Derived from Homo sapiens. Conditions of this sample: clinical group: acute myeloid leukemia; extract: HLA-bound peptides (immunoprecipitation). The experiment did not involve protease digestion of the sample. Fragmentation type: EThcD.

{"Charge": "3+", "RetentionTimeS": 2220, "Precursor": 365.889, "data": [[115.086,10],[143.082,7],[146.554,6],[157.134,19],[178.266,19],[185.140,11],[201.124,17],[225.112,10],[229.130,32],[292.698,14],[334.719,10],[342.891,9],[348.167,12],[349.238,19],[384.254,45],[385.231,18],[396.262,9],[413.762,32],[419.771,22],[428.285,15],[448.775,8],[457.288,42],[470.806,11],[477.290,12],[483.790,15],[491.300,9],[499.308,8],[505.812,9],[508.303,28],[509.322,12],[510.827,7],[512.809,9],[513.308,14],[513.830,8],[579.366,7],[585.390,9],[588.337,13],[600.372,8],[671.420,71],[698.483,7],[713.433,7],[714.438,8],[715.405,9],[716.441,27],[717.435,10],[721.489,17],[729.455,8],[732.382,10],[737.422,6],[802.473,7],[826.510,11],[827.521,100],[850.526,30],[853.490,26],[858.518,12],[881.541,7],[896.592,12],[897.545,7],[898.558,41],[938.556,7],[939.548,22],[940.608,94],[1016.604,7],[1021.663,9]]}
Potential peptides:
- AASEVLKHLK	90%
Share of listed intensity explained: 15%; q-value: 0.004; Organism: Homo sapiens; Observed mass: 1094.645 Da; Order taken from the database: V5-L6
Peak labels: a2 at 115.09, b2 at 143.08, y8++ at 477.29, c9++ at 483.79, y9++ at 512.81, c6 at 588.34, c7 at 716.44, z6 at 721.49, z7 at 850.53, c8 at 853.49